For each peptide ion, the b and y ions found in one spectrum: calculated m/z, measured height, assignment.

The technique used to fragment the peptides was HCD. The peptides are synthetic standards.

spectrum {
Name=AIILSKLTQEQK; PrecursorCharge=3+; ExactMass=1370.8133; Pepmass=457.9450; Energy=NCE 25
"m/z","Abundance %","assignment"
"147.113","2","y1"
"185.128","17","b2"
"275.171","2","y2"
"298.213","3","b3"
"437.753","3","y7++"
"481.269","21","y8++"
"532.273","1","y4"
"537.811","39","y9++"
"594.353","100","y10++"
"633.320","5","y5"
"650.895","2","y11++"
"746.404","6","y6"
"874.499","2","y7"
"961.531","7","y8"
}

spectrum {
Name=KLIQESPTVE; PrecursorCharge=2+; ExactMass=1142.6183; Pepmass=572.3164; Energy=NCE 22
"m/z","Abundance %","assignment"
"148.060","79","y1"
"247.129","47","y2"
"348.177","2","y3"
"355.270","14","b3"
"445.229","23","y4"
"449.256","12","b8++"
"483.329","9","b4"
"498.790","21","b9++"
"532.261","16","y5"
"612.372","19","b5"
"661.304","5","y6"
"699.404","26","b6"
"789.362","9","y7"
"796.456","2","b7"
"897.504","100","b8"
"902.447","2","y8"
"996.572","100","b9"
}

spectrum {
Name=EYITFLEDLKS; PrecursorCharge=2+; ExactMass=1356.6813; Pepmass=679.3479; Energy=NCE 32
"m/z","Abundance %","assignment"
"106.050","2","y1"
"234.145","32","y2"
"293.113","81","b2"
"347.229","18","y3"
"406.197","10","b3"
"426.229","3","y7++"
"462.256","20","y4"
"507.245","4","b4"
"591.298","30","y5"
"704.383","52","y6"
"767.397","4","b6"
"851.451","48","y7"
"952.499","100","y8"
"1065.583","38","y9"
}

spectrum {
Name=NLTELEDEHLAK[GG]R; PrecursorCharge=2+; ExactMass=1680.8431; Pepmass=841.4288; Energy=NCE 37
"m/z","Abundance %","assignment"
"175.119","33","y1"
"228.134","75","b2"
"329.182","23","b3"
"417.257","18","y2"
"434.243","4","y6++"
"458.225","11","b4"
"488.294","53","y3"
"491.757","11","y7++"
"556.278","7","y8++"
"571.309","4","b5"
"601.378","56","y4"
"612.820","22","y9++"
"727.865","20","y11++"
"738.437","78","y5"
"784.407","6","y12++"
"867.480","83","y6"
"982.506","83","y7"
"1081.480","6","b9"
"1111.549","100","y8"
"1224.633","71","y9"
"1353.676","50","y10"
"1454.723","69","y11"
}

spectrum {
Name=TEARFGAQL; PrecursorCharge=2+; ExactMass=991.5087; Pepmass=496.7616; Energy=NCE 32
"m/z","Abundance %","assignment"
"132.102","31","y1"
"231.098","45","b2"
"260.160","6","y2"
"302.135","3","b3"
"331.666","4","b6++"
"367.185","8","b7++"
"431.214","3","b8++"
"458.236","18","b4"
"605.304","5","b5"
"662.326","24","b6"
"691.389","8","y6"
"733.363","100","b7"
"762.426","76","y7"
"861.421","48","b8"
"891.468","10","y8"
}

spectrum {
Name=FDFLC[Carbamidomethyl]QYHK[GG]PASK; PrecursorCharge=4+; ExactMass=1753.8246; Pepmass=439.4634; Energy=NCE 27
"m/z","Abundance %","assignment"
"147.113","15","y1"
"201.621","6","y4++"
"234.145","10","y2"
"263.103","57","b2"
"305.182","3","y3"
"391.219","8","y6++"
"402.235","41","y4"
"410.171","32","b3"
"411.533","5","y9+++"
"449.228","8","y10+++"
"472.751","23","y7++"
"498.250","10","y11+++"
"523.255","12","b4"
"536.780","10","y8++"
"616.796","100","y9++"
"644.373","17","y5"
"673.338","71","y10++"
"781.432","10","y6"
}

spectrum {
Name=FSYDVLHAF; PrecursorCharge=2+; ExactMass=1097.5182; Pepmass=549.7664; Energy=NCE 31
"m/z","Abundance %","assignment"
"166.086","9","y1"
"235.108","90","b2"
"237.123","10","y2"
"374.182","96","y3"
"398.171","2","b3"
"431.708","6","b7++"
"432.716","10","y7++"
"467.227","1","b8++"
"476.232","2","y8++"
"487.266","38","y4"
"513.198","11","b4"
"586.335","36","y5"
"612.266","3","b5"
"701.362","68","y6"
"725.350","3","b6"
"862.409","2","b7"
"864.425","100","y7"
"933.446","10","b8"
"951.457","73","y8"
}

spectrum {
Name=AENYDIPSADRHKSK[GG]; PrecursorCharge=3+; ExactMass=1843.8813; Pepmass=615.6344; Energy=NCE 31
"m/z","Abundance %","assignment"
"201.087","23","b2"
"261.156","3","y1"
"315.130","11","b3"
"348.188","9","y2"
"385.225","1","y5++"
"476.283","3","y3"
"521.773","3","y8++"
"570.299","100","y9++"
"593.220","2","b5"
"613.342","1","y4"
"626.841","34","y10++"
"684.355","46","y11++"
"765.887","27","y12++"
"769.443","4","y5"
"822.908","37","y13++"
"884.470","2","y6"
"887.429","2","y14++"
"955.507","1","y7"
"1042.539","2","y8"
"1139.592","21","y9"
"1367.703","1","y11"
}